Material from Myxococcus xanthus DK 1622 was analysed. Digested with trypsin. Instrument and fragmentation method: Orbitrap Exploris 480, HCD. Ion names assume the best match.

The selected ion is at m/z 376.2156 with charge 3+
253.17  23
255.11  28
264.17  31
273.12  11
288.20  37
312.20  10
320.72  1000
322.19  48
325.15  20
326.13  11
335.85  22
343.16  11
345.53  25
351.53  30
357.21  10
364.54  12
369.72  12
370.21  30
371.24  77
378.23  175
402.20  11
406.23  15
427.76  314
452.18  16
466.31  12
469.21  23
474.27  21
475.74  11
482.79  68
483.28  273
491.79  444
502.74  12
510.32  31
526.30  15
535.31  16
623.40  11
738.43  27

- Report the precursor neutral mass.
  Applying (m/z − 1.00728) × 3 yields 1125.625 Da.

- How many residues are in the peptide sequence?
  10 residues in total.

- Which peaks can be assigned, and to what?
    255.11 b3-H2O
  264.17 y4^2
  273.12 b3
  312.20 y5-NH3^2
  320.72 y5^2
  343.16 int. QVD
  357.21 y9^3
  369.72 y6-NH3^2
  370.21 prec-H2O^3
  371.24 y3
  378.23 y6^2
  427.76 y7^2
  466.31 int. IRPV
  469.21 b5-H2O
  482.79 y8-H2O^2
  483.28 y8-NH3^2
  491.79 y8^2
  510.32 y4-NH3
  526.30 y9-H2O^2
  535.31 y9^2
  623.40 y5-NH3
  738.43 y6-NH3

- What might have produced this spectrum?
  * GSQVDIRPVR, near certain